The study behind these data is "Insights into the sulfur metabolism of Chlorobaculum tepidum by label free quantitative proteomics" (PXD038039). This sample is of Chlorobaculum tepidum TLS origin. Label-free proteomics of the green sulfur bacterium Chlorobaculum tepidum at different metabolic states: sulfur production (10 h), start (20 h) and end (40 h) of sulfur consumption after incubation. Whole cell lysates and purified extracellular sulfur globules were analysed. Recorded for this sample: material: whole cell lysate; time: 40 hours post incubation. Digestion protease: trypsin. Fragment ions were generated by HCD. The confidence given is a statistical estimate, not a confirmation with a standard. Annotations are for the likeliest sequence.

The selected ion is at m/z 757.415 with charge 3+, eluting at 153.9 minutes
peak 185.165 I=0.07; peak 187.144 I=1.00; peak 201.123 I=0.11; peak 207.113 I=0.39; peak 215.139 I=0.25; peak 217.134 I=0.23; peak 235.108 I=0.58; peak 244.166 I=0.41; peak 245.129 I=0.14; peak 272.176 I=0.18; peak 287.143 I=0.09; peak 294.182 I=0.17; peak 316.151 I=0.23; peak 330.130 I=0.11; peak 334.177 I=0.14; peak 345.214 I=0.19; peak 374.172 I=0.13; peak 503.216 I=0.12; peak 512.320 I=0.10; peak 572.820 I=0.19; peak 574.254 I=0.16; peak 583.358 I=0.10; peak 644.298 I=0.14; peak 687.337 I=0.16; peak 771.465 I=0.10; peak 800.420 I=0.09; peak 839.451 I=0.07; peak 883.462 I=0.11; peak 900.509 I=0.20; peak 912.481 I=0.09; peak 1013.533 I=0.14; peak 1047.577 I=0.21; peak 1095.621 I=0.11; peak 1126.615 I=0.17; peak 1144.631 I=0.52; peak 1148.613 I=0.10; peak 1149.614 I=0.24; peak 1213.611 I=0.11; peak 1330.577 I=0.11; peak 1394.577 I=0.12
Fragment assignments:
  187.144 a2+
  215.139 b2+
  217.134 PF-CO internal
  244.166 y2+
  245.129 PF internal
  330.130 EEA internal
  345.214 y3+
  374.172 PFE internal
  503.216 PFEE internal
  572.820 y10++
  574.254 PFEEA internal
  687.337 PFEEAL internal
  771.465 y7+
  900.509 y8+
  1013.533 b10+
  1047.577 y9+
  1126.615 b11+
  1144.631 y10+
Interpretation: TLEEAAKVNGLPFEEALLTPK
Chance of being right: 0.90
Alternatives: -
Elemental formula: C103H168N24O33
Theoretical neutral mass: 2269.2206 Da
Cleavages seen: 8 of 20
Source protein: Large ribosomal subunit protein uL15 (rplO, Q8KAJ0)
Organism: Chlorobaculum tepidum
Measured neutral mass: 2269.223 Da
Order taken from the database: T1-L2, E3-G10, E15-L18, P20-K21